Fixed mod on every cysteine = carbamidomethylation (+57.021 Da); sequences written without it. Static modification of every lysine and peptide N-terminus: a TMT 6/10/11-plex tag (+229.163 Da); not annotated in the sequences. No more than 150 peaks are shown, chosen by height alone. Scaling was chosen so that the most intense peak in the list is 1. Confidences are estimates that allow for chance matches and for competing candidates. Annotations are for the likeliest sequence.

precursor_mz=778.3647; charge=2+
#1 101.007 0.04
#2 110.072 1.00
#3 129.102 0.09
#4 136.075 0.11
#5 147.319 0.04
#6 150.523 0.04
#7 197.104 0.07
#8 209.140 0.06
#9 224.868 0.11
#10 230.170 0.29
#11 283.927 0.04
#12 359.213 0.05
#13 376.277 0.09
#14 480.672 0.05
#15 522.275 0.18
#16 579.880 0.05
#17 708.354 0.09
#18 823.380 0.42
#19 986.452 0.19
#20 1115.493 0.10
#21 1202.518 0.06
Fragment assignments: 359.213 b(1) +E, 522.275 b(2) +Y, 708.354 b(3) +W, 823.380 b(4) +D, 986.452 b(5) +Y, 1115.493 b(6) +E, 1202.518 b(7) +S, 110.072 H immonium, 136.075 Y immonium, 230.170 whole tag
First choice: EYWDYESHVV
Certainty: near certain, 99%
Lower-ranked matches: none found
Modifications: only the fixed ones
Error: -2.9 ppm
Bonds covered: 7 of 9
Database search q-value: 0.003
Measured neutral mass: 1554.715 Da
Order not shown by the fragments: H8-V10

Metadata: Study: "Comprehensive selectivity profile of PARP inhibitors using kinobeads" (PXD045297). Sample species: Homo sapiens. Sample conditions: material: lysate mix of HEK293, K-562, HepG2 cells and placenta; method: kinobeads pull-down, TMT labelled. enzyme=trypsin.